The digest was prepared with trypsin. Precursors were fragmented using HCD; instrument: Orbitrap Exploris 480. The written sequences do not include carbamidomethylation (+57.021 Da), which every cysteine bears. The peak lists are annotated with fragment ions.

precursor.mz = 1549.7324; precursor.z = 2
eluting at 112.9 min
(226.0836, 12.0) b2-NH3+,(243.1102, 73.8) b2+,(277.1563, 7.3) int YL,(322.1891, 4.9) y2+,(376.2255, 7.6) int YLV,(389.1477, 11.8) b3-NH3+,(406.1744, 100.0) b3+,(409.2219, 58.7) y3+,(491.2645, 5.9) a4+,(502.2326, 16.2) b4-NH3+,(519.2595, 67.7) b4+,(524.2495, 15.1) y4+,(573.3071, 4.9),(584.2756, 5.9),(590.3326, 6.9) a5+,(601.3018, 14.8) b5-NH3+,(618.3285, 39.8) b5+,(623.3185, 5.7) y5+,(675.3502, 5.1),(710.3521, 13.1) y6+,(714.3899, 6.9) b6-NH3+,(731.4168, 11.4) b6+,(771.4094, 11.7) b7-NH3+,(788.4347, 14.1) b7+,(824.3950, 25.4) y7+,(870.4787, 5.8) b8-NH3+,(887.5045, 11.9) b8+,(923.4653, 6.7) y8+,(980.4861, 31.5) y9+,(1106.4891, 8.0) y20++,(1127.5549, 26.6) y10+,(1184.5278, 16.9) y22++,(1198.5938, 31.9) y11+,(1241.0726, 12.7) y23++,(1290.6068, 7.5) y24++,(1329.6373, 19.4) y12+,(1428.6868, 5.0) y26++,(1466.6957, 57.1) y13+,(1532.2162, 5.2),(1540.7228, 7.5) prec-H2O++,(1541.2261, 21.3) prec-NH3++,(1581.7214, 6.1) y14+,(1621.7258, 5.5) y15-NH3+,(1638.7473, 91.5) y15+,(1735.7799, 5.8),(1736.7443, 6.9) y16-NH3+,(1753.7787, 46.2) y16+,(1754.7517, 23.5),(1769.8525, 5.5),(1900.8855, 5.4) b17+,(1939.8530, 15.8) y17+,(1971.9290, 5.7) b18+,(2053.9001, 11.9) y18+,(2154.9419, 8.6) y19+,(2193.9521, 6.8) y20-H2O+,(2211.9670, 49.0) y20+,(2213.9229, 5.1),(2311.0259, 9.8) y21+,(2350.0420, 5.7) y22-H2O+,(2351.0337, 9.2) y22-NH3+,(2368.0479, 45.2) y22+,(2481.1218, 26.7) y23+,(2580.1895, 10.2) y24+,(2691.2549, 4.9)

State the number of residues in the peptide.
28 residues long.

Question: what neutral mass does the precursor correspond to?
3097.450 Da, calculated as (m/z − 1.00728) × 2.

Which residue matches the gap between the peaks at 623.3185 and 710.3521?
The interval measures 87.0336 and matches serine (S), residue mass 87.0320.

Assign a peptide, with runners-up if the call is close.
#1 NQYLVLGVGTNWN[+0.9840]GDHMAFGVNSVDSFR [high, 99%]

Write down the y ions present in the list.
y2, y3, y4, y5, y6, y7, y8, y9, y10, y11, y12, y13, y14, y15, y16, y17, y18, y19, y20, y21, y22, y23, y24 and y26.